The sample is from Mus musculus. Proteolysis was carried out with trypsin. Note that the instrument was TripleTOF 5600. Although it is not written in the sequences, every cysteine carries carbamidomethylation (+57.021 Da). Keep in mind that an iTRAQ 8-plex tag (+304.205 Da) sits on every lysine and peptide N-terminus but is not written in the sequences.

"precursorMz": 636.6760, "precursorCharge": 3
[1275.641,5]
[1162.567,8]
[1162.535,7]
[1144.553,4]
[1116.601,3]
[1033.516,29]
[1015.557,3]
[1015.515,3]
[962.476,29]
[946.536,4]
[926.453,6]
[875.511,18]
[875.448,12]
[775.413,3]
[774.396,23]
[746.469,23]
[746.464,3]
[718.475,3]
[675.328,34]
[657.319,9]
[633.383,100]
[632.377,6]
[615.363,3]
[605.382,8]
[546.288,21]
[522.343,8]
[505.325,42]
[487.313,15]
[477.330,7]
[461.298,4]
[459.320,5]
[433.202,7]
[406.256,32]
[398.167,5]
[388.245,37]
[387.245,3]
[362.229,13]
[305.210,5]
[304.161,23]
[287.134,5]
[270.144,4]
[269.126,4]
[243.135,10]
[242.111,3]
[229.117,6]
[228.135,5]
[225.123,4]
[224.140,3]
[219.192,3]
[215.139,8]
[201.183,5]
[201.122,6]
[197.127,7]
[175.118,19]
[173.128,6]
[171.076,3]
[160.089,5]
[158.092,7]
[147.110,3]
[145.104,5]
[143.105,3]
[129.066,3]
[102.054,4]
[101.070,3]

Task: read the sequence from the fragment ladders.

The precursor at m/z 636.6760 with charge 3+ has a neutral mass of 1907.006 Da.

The y series goes from the C-terminus, and its starting value is water plus a proton (19.018):
y1 175.118: +156.100 = R
y2 304.161: +129.043 = E
y3 433.202: +129.041 = E
y4 546.288: +113.086 = L/I
y5 675.328: +129.040 = E
y6 774.396: +99.068 = V
y7 875.448: +101.052 = T
y8 962.476: +87.028 = S
y9 1033.516: +71.040 = A
y10 1162.567: +129.051 = E
y11 1275.641: +113.074 = L/I
Beyond the last y ion, up to the whole peptide (MH+): 632.37 = an open gap

b series, reading in from the N-terminus, initial value a proton (1.007):
b1 406.256: +405.249 = T with the terminal +304.21
b2 505.325: +99.069 = V
b3 633.383: +128.058 = Q
b4 746.469: +113.086 = L/I
b5 875.511: +129.042 = E
b6 946.536: +71.025 = A

The match is TVQIEASTVEIEER (calculated mass 1907.015 Da). The ladders do not distinguish L from I.

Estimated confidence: 99%
What each peak is: 633.383: b3 | 505.325: b2 | 675.328: y5 | 406.256: b1 | 962.476: y8 | 1033.516: y9 | 746.469: b4 | 304.161: y2 | 774.396: y6 | 546.288: y4 | 175.118: y1 | 875.511: b5 | 487.313: b2-H2O | 875.448: y7 | 243.135: int. IE | 657.319: y5-H2O | 1162.567: y10 | 605.382: a3 | 215.139: int. IE-CO | 477.330: a2 | 158.092: y1-NH3 | 433.202: y3 | 229.117: int. VE | 173.128: int. TV-CO | 201.122: int. TV | 305.210: cleaved tag | 287.134: y2-NH3 | 1275.641: y11 | 228.135: int. VQ | 102.054: imm E | 946.536: b6 | 225.123: int. IE-H2O | 1144.553: y10-H2O | 1015.557: b7-H2O | 1015.515: y9-H2O | 718.475: a4 | 1116.601: b8-H2O | 101.070: imm Q